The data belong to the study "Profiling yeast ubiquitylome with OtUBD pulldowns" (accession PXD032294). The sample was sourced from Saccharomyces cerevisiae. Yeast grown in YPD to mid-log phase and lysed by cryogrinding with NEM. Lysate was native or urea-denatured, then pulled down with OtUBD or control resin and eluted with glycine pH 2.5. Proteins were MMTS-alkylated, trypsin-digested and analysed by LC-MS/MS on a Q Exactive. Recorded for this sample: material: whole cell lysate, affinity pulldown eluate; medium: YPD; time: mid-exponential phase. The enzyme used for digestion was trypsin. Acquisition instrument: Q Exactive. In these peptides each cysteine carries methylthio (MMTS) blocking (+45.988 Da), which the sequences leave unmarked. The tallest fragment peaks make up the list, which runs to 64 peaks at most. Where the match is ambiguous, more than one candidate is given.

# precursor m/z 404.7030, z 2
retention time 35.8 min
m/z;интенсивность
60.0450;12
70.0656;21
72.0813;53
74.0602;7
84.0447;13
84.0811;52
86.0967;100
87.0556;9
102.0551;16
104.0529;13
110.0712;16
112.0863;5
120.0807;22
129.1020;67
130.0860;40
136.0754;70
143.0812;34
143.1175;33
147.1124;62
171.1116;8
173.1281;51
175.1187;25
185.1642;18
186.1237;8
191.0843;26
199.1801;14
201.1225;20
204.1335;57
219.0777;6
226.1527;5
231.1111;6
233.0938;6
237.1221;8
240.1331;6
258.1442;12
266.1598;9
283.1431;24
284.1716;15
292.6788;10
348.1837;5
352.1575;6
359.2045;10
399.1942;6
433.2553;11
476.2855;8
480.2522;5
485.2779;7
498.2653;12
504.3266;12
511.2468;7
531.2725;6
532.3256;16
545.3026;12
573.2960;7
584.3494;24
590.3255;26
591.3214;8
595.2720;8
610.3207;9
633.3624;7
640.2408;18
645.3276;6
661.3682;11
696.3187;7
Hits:
* SMNTLSR: 55%
* M[Oxidation]ARASEK: 10%
Interpreted peaks for the leading candidate: a1 = 60.0450 | Imm-T = 74.0602 | Imm-L/I = 86.0967 | Imm-N = 87.0556 | Imm-M = 104.0529 | Imm-R-NH3 = 112.0863 | y1 = 175.1187 | a2 = 191.0843 | b2 = 219.0777 | y4 = 476.2855 | y5-NH3 = 573.2960 | y5 = 590.3255